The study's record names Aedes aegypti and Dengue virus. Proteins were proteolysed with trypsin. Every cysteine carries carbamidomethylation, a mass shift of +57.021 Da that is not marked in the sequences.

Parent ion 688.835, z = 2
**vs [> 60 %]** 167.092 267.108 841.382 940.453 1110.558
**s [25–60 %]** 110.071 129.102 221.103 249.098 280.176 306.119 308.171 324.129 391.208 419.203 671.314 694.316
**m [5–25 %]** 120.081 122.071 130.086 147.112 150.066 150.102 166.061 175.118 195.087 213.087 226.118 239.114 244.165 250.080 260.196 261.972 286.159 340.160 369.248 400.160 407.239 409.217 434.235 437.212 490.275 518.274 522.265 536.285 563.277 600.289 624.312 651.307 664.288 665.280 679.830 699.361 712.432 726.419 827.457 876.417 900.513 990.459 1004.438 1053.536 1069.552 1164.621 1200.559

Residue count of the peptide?
Residues: 12.

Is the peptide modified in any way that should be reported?
No, nothing to report.

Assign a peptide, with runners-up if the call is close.
EHGLVFMETSAR
How sure: near certain

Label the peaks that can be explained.
H immonium 110.071 | F immonium 120.081 | int. HG-CO 167.092 | y1 175.118 | int. HG 195.087 | a2 239.114 | b2-H2O 249.098 | b2 267.108 | b3-H2O 306.119 | int. HGL 308.171 | b3 324.129 | int. HGLV 407.239 | a4 409.217 | b4-H2O 419.203 | y4 434.235 | b4 437.212 | b5-H2O 518.274 | b5 536.285 | y5 563.277 | y11 2+ 624.312 | precursor-H2O 2+ 679.830 | y6 694.316 | y7 841.382 | y8 940.453 | y9 1053.536 | y10 1110.558

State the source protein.
Uncharacterized protein (5565652, Q17BP4, Aedes aegypti), residues 140 to 151.

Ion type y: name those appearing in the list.
y1, y4, y5, y6, y7, y8, y9, y10 and y11.